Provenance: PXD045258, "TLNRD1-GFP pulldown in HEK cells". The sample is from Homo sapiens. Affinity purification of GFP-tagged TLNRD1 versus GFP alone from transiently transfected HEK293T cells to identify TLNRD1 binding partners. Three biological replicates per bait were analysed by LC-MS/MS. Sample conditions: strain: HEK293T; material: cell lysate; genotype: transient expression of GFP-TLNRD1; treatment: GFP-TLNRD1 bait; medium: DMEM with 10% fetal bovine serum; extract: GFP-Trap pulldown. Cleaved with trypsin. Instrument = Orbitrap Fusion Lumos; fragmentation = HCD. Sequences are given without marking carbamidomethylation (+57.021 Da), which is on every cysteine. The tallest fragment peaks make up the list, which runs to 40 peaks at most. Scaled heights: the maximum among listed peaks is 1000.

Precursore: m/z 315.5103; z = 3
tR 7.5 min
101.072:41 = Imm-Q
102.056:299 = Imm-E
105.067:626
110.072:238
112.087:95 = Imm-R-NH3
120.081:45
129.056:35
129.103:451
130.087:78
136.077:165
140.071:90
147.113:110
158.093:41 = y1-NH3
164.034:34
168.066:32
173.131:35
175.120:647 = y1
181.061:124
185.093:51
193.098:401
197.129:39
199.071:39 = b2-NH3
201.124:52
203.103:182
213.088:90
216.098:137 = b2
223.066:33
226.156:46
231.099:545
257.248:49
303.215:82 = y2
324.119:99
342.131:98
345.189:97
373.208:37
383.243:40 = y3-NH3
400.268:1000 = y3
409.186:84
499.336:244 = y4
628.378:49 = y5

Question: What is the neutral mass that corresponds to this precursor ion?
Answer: A neutral mass of 943.509 Da follows from (m/z − 1.00728) × 3.

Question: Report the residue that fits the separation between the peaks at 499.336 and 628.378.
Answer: Gap of 129.042 observed, consistent with residue mass 129.043 for glutamate (E).

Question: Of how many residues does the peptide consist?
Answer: Peptide length = 8 residues.

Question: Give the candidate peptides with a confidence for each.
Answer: SQTEVPKR, confident, 99%